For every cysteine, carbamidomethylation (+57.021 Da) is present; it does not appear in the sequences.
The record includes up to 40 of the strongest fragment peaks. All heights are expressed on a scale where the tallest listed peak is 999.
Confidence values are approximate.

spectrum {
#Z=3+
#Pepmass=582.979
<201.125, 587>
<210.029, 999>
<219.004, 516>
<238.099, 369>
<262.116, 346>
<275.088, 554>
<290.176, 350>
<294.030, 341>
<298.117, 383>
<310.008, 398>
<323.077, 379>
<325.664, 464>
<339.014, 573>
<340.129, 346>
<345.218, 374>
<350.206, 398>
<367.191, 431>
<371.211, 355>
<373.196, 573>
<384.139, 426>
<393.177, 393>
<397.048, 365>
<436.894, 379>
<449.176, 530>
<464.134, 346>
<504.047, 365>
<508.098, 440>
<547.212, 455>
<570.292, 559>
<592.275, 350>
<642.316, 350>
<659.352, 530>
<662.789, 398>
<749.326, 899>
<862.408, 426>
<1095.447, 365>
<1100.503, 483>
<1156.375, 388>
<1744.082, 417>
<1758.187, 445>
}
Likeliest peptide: FNGLLNILLGTGEEEK
Posterior probability: 90%
Molecular formula: C78H127N19O26; Monoisotopic mass: 1745.9200 Da; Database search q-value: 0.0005; Measured neutral mass: 1745.915 Da; Order not fixed by the main ion series: F1-N2, G3-N6, G10-K16
Marked peaks: 749.326 [y7], 862.408 [y8], 262.116 [b2], 659.352 [b6], 642.316 [b6-NH3]

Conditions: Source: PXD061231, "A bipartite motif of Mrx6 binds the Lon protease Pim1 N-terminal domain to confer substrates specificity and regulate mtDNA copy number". The sample was sourced from Saccharomyces cerevisiae. Sample details: material: mitochondria. Peptides were produced with trypsin as the protease. Tandem mass spectra were obtained on impact II. Multiply charged fragments may be listed at their singly charged m/z, since the data were charge-deconvoluted.